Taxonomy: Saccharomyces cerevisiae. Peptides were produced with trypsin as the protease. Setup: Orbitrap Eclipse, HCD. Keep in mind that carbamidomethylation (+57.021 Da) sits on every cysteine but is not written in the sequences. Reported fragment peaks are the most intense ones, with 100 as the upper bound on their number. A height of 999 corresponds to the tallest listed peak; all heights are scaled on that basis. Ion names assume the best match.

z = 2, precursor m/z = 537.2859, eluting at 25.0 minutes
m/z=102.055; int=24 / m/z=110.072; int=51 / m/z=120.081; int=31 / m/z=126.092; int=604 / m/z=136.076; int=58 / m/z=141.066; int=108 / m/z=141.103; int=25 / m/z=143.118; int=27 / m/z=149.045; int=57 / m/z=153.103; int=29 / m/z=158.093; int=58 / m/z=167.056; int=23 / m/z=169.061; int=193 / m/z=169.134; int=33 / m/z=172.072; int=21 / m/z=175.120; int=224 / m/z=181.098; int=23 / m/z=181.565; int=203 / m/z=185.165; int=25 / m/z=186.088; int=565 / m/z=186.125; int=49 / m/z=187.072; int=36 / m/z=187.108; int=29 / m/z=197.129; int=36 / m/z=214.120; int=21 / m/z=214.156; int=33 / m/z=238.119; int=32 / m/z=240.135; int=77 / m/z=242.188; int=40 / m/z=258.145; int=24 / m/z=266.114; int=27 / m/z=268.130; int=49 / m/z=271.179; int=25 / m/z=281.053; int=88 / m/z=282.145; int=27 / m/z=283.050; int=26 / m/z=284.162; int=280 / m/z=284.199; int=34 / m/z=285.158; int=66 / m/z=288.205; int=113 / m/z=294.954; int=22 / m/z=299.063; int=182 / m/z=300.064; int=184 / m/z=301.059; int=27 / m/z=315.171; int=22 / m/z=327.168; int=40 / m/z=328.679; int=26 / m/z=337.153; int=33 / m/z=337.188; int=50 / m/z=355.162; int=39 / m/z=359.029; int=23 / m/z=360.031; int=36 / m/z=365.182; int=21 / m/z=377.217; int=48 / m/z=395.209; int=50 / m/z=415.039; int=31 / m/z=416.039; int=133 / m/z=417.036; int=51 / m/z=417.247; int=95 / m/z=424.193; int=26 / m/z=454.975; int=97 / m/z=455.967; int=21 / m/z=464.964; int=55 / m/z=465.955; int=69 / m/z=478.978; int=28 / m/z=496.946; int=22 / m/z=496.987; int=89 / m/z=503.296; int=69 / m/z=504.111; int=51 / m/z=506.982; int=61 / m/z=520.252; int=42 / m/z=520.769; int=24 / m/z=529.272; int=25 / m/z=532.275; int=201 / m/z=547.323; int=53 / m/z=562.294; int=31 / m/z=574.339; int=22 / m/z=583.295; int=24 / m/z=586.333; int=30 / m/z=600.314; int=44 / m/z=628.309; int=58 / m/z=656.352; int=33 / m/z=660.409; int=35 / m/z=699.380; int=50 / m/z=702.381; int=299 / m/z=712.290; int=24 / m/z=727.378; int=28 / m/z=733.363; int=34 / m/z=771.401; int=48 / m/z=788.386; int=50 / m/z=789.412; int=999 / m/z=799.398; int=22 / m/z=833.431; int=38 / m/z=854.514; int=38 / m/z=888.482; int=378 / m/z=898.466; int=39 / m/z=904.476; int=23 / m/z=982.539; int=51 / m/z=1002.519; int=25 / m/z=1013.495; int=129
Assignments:
- y1 +R, 175.120
- y2 +L, 288.205
- y3 +E, 417.247
- y4 +D, 532.275
- y5 +K[Acetyl], 702.381
- y6 +S, 789.412
- y6++, 395.209
- y7 +V, 888.482
- y8 +N, 1002.519
- b2 +AN, 186.088
- b3 +V, 285.158
- y2-NH3, 271.179
- y6-H2O, 771.401
- b2-NH3, 169.061
- b3-NH3, 268.130
- b4-NH3, 355.162
- a2, 158.093
- internal-NV-CO, 186.125
- internal-VS, 187.108
- internal-NV, 214.120
- internal-SK[Acetyl]-H2O, 240.135
- internal-SK[Acetyl], 258.145
- imm(E), 102.055
- imm(K(ac)-NH3), 126.092
- imm(K(ac)), 143.118
Candidate sequences:
1. ANVSK[Acetyl]DELR 0.99
Precursor error: +5.5 ppm
Explained intensity: 53%
Bond coverage: 8 of 8
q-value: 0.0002
Source protein: Small ribosomal subunit protein eS24A (RPS24A, P0CX31)
Order not fixed by the main ion series: none